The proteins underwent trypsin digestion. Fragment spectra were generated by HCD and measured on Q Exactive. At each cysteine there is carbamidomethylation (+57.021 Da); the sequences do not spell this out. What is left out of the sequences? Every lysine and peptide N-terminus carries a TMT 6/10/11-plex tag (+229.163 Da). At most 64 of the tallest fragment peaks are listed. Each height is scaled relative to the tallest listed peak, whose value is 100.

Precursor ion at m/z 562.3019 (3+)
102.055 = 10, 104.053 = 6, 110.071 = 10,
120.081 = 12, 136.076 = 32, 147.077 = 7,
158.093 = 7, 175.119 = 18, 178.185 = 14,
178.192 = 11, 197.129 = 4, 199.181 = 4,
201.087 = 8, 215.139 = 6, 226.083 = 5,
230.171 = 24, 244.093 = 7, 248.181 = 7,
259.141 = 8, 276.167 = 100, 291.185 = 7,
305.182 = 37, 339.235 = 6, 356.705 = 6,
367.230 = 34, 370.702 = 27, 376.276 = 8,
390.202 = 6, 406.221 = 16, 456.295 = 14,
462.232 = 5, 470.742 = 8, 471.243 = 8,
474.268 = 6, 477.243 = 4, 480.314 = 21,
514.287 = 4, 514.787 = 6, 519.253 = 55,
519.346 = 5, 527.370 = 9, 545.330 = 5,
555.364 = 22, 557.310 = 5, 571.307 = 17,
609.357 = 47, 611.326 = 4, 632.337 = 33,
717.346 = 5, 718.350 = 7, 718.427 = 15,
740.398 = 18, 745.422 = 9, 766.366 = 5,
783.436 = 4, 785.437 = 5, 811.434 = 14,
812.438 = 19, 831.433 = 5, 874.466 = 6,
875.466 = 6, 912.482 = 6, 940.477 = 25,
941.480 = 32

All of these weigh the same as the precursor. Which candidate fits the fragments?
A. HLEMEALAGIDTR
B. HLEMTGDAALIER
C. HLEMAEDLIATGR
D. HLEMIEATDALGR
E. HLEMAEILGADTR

HLEMAEILGADTR, listed as E. Matched b and y ions per candidate: 12 for A, 7 for B, 13 for C, 8 for D and 17 for E.

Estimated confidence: 99%
Fragment matches:
y2	276.167
y5	519.253
b3	609.357
b3++	305.182
b1	367.230
y6	632.337
b4++	370.702
b6	940.477
tag ion	230.171
b2	480.314
y1	175.119
b4	740.398
b5++	406.221
b5	811.434
immonium H	110.071
immonium E	102.055
y7	745.422
int(AE)	201.087
y2-NH3	259.141
b6++ isotope	471.243
b6++	470.742
int(GAD)	244.093
y1-NH3	158.093
immonium M	104.053
y8 isotope	875.466
y8	874.466
a6	912.482
a1	339.235
y4	462.232
a5	783.436